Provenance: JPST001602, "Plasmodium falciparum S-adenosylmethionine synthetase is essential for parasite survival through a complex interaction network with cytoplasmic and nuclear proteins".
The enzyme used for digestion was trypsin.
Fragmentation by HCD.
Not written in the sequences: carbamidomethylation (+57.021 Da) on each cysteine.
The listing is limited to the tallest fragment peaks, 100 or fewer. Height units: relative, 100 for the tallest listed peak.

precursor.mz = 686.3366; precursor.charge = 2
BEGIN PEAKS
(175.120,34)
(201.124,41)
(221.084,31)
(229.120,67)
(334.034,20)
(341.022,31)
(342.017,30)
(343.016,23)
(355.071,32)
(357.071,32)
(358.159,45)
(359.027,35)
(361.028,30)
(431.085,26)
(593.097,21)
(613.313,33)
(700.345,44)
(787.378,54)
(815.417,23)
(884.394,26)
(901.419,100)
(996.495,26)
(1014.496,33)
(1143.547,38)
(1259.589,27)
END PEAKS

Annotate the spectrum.
y1 175.120, y4 613.313, y5 700.345, y6 787.378, y7 901.419, y8 1014.496, y9 1143.547, b2 229.120, b3 358.159, y7-NH3 884.394, y8-H2O 996.495, a2 201.124

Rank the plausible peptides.
LDELNSSYFQR 0.99

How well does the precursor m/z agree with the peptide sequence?
m/z calculated: 686.3306. Resulting error: +8.7 ppm.